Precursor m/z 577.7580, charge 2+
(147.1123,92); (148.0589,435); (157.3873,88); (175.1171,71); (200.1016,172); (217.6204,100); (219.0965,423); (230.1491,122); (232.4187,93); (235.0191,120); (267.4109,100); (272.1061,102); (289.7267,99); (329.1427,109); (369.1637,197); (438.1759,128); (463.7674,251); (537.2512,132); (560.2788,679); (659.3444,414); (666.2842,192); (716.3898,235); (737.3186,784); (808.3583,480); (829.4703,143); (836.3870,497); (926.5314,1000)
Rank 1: GHENVEAAQAE, probability 99%
Backbone bonds with an ion: 7 of 10; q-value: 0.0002; Species: Homo sapiens; Measured neutral mass: 1153.501 Da; Peptide ends: one end was not made by the enzyme; Stretches of unproven order: G1-N4
Fragment matches: {"b7+": 737.32, "b8+": 808.36, "y1+": 148.06, "y2+": 219.10, "b7++": 369.16, "b6+": 666.28, "b5+": 537.25, "b4+": 438.18, "y3-H2O+": 329.14}

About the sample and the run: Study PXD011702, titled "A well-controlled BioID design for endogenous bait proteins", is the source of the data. Species: Homo sapiens. Sample conditions: strain: HCT116; material: cells; treatment: doxorubicin and biotin; dose: doxorubicin 1 µM; biotin 50 µM; time: 24 h; medium: McCoy's 5A with dialyzed FBS; extract: streptavidin enrichment of biotinylated proteins. enzyme=trypsin. The instrument used was Q Exactive. Fragment peaks have been charge-reduced to 1+ wherever their charge could be determined.